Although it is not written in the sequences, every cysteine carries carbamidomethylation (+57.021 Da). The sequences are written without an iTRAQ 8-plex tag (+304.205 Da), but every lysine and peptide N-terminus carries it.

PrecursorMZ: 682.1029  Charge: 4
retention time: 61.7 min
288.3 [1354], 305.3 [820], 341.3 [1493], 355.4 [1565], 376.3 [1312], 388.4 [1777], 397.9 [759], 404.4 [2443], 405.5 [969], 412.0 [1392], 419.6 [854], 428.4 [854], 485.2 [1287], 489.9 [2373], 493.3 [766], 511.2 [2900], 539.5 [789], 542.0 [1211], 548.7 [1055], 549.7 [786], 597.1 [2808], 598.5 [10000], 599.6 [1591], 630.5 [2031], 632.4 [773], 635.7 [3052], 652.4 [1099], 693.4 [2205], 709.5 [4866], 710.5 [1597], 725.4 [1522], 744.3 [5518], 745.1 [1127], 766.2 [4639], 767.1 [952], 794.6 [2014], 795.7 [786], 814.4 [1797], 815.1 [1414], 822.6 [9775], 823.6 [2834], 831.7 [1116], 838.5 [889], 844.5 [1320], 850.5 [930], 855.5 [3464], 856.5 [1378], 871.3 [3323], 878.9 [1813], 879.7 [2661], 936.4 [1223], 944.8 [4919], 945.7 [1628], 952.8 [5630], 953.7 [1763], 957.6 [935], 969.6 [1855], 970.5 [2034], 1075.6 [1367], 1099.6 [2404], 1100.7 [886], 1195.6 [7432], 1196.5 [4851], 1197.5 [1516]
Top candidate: AM[Dioxidation]EGIFIKPGADPSTGHDEL [0.85] / other [0.15]
Mods: dioxidation on M2 | Calculated mass: 2724.3890 Da | Backbone bonds with an ion: 8 of 19 | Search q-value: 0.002 | Precursor neutral mass: 2724.382 Da | Residues whose order the peaks leave open: A1-M2, E3-G4, I7-K8, P9-A11, P13-D18, E19-L20
Identified fragments:
288.3 [1354] "?", 305.3 [820] "?", 341.3 [1493] "?", 355.4 [1565] "?", 376.3 [1312] "y3 or b1", 388.4 [1777] "?", 397.9 [759] "?", 404.4 [2443] "?", 405.5 [969] "?", 412.0 [1392] "?", 419.6 [854] "?", 428.4 [854] "y8²⁺", 485.2 [1287] "?", 489.9 [2373] "?", 493.3 [766] "b6²⁺", 511.2 [2900] "?", 539.5 [789] "b2", 542.0 [1211] "?", 548.7 [1055] "?", 549.7 [786] "?", 597.1 [2808] "?", 598.5 [10000] "y12²⁺", 599.6 [1591] "?", 630.5 [2031] "?", 632.4 [773] "?", 635.7 [3052] "?", 652.4 [1099] "?", 693.4 [2205] "?", 709.5 [4866] "?", 710.5 [1597] "?", 725.4 [1522] "b4", 744.3 [5518] "?", 745.1 [1127] "?", 766.2 [4639] "b8²⁺", 767.1 [952] "?", 794.6 [2014] "?", 795.7 [786] "?", 814.4 [1797] "y13²⁺ or b9²⁺", 815.1 [1414] "?", 822.6 [9775] "b18³⁺", 823.6 [2834] "?", 831.7 [1116] "?", 838.5 [889] "b5", 844.5 [1320] "?", 850.5 [930] "?", 855.5 [3464] "y8", 856.5 [1378] "y8 iso1", 871.3 [3323] "y14²⁺", 878.9 [1813] "b11²⁺", 879.7 [2661] "?", 936.4 [1223] "b12²⁺", 944.8 [4919] "y15²⁺", 945.7 [1628] "?", 952.8 [5630] "?", 953.7 [1763] "?", 957.6 [935] "a6", 969.6 [1855] "?", 970.5 [2034] "y9", 1075.6 [1367] "?", 1099.6 [2404] "?", 1100.7 [886] "?", 1195.6 [7432] "y12", 1196.5 [4851] "y12 iso1", 1197.5 [1516] "?"

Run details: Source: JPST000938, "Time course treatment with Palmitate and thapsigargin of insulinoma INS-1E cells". The sample was taken from Rattus rattus. Experimental condition: material: INS-1E insulinoma cells; strain: INS-1E. The peptides result from digestion with trypsin. Spectra were recorded on LTQ Orbitrap Velos using CID fragmentation. Fragments were measured at unit resolution, so match them within 0.5 m/z.